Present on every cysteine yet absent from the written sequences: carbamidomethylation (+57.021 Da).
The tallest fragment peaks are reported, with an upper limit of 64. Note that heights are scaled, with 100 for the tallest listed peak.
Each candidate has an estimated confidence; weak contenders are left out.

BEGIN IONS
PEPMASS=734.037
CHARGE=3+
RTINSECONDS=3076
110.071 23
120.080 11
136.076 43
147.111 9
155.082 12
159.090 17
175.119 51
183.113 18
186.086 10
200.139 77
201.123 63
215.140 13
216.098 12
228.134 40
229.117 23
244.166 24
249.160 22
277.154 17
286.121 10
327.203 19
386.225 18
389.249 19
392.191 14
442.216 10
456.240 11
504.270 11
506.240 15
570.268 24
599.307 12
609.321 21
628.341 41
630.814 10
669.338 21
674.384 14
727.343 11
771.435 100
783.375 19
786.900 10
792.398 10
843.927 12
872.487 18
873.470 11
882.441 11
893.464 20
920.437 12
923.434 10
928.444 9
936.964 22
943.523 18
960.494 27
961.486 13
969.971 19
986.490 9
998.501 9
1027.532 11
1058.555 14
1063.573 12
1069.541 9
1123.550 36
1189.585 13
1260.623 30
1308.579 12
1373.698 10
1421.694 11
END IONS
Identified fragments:
  175.119 y1
  389.249 y3
  504.270 y4
  674.384 y6
  771.435 y7
  386.225 y7^2+
  872.487 y8
  943.523 y9
  1058.555 y10
  1189.585 y11
  155.082 b1
  286.121 b2
  442.216 b4
  570.268 b5
  669.338 b6
  783.375 b7
  882.441 b8
Candidate: [+26.0157]-QMVGQVNVEMDATPGIDLTR
Chance of being right: 90%
Mods: an acetaldehyde adduct on the N-terminus
Monoisotopic mass: 2199.0664 Da
Matched intensity: 30%
From protein: IF rod domain-containing protein (KRT13, A0A3Q1LJB2)

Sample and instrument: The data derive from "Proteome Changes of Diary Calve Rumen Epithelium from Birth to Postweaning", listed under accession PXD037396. Species of origin: Bos taurus. Recorded for this sample: strain: Holstein; material: rumen epithelium. Proteins were proteolysed with trypsin. The peptide ions were fragmented by HCD; the mass spectrometer was Q Exactive HF.